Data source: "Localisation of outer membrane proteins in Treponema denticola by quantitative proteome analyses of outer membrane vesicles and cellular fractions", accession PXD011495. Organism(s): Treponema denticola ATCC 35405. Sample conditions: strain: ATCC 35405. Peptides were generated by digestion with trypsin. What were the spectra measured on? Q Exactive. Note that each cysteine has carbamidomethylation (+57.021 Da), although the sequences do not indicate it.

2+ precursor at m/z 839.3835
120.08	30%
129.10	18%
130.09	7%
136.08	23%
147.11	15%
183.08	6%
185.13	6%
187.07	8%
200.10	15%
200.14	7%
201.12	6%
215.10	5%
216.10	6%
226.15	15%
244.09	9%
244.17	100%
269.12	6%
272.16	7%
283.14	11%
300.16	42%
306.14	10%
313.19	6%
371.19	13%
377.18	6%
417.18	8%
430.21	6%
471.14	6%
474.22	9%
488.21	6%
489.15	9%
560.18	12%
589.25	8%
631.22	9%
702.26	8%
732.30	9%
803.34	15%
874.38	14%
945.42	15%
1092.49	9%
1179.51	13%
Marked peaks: y1 147.11; y2 244.17; y4 474.22; y5 589.25; y6 732.30; y7 803.34; y8 874.38; y9 945.42; y10 1092.49; y11 1179.51; b2 187.07; b3 300.16; b4 371.19; y1-H2O 129.10; y1-NH3 130.09; y2-H2O 226.15; a3 272.16; int(IA) 185.13; int(AQ) 200.10; int(AE(+14.02)) 215.10; int(QS) 216.10; int(SFA) 306.14; int(IAQ) 313.19; int(SFAA) 377.18; int(E(+14.02)DDD) 489.15; Imm-F 120.08
Sequence: ADIAQSFAAAE(+14.02)DDDPK [90%]
Elemental formula: C71H108N18O29
Monoisotopic mass: 1676.7530 Da
Mass error: -0.3 ppm
Protein's organism: Treponema denticola